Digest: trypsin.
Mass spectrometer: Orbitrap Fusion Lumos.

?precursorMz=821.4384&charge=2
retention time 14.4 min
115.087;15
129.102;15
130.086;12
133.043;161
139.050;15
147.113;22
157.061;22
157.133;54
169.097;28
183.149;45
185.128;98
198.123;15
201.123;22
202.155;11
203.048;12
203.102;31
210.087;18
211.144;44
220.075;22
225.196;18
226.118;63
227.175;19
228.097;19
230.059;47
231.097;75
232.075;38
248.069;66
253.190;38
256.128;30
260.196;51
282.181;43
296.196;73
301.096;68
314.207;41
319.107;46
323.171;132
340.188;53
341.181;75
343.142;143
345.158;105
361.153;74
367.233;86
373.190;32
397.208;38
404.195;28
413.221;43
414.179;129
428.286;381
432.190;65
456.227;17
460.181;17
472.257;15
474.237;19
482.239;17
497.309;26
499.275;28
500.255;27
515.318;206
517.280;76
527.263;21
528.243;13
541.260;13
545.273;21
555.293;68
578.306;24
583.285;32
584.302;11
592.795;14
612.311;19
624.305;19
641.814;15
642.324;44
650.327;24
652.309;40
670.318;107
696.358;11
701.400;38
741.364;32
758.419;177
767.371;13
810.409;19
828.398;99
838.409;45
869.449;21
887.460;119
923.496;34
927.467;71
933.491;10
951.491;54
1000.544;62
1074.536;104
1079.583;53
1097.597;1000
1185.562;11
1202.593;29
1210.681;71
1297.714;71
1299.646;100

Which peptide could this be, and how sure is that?
  LAC(cam)SLPLEGWSPALK: 99%

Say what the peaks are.
129.102 y1-H2O
130.086 y1-NH3
133.043 immonium C(cam)
147.113 y1
157.133 a2
169.097 internal PA
183.149 internal LP-CO
185.128 b2
201.123 internal SL
211.144 internal LP
220.075 internal C(cam)S-CO
230.059 internal C(cam)S-H2O
232.075 internal AC(cam)
248.069 internal C(cam)S
256.128 internal SPA
260.196 y2
282.181 internal PAL
301.096 internal AC(cam)S-H2O
314.207 y3-NH3
319.107 internal AC(cam)S
340.188 internal PLE
343.142 internal C(cam)SL-H2O
345.158 b3
361.153 internal C(cam)SL
397.208 internal PLEG
404.195 a4
414.179 b4-H2O
428.286 y4
432.190 b4
460.181 internal EGWS
497.309 y5-H2O
515.318 y5
517.280 a5
527.263 b5-H2O
545.273 b5
583.285 internal PLEGW
642.324 b6
670.318 internal PLEGWS
701.400 y6
758.419 y7
869.449 y8-H2O
887.460 y8
1000.544 y9
1079.583 y10-H2O
1097.597 y10
1210.681 y11
1297.714 y12

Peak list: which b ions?
b2, b3, b4, b5 and b6.